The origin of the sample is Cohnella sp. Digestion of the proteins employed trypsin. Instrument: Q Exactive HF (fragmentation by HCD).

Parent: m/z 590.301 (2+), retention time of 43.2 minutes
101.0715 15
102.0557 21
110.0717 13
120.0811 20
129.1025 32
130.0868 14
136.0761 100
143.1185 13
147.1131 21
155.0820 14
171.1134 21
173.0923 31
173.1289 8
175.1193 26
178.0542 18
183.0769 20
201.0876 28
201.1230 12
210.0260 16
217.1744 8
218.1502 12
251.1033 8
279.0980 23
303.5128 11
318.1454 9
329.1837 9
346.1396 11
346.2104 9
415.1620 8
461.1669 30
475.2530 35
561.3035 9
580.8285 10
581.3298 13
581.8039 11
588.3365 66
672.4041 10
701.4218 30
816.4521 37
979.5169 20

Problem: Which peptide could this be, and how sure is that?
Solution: EAYDIIEQAK
Reliability: very high

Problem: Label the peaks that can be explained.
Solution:
136.08	immonium Y
588.34	y(5)
816.45	y(7)
475.25	y(4)
129.10	y(1)-H2O
173.09	a(2)
461.17	b(4)-H2O
701.42	y(6)
201.09	b(2)
279.10	YD internal
102.06	a(1)
147.11	y(1)
979.52	y(8)
183.08	b(2)-H2O
101.07	immonium Q
130.09	y(1)-NH3
218.15	y(2)
201.12	y(2)-NH3
346.14	b(3)-H2O
346.21	y(3)
329.18	y(3)-NH3
251.10	YD-CO internal

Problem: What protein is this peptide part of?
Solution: ATP synthase subunit b (atpF, A0ABT6TVM2, Cohnella hashimotonis), residues 72 to 81.

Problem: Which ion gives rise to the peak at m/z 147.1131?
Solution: For m/z 147.1131, the assignment is y(1): the last residue (K), charge 1+.